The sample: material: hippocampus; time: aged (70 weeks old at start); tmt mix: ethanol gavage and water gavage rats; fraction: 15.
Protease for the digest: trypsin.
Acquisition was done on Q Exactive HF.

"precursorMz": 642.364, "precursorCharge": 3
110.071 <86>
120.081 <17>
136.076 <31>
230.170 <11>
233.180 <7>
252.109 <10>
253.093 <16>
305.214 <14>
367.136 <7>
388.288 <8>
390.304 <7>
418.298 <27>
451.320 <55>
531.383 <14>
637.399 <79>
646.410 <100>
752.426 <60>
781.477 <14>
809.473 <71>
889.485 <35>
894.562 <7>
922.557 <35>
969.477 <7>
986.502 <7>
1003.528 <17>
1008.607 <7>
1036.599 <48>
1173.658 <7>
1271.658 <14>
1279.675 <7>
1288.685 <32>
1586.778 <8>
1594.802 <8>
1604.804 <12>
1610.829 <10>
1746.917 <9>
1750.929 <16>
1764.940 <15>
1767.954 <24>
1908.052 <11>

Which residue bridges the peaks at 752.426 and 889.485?
Delta = 137.059; match: histidine (H) (residue mass 137.059).

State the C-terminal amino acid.
That is lysine (K).

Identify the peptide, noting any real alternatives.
{"(+304.21)-LLDYLNHDWK(+304.21)": "99%"}

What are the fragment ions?
  110.07 imm. H
  136.08 imm. Y
  252.11 internal NH
  253.09 internal HD
  305.21 cleaved tag
  367.14 internal NHD
  390.30 a1
  418.30 b1
  451.32 y1
  531.38 b2
  637.40 y2
  646.41 b3
  752.43 y3
  781.48 a4
  809.47 b4
  889.49 y4
  894.56 a5
  922.56 b5
  986.50 y5-NH3
  1003.53 y5
  1008.61 a6
  1036.60 b6
  1173.66 b7
  1271.66 b8-NH3
  1279.68 y7
  1288.69 b8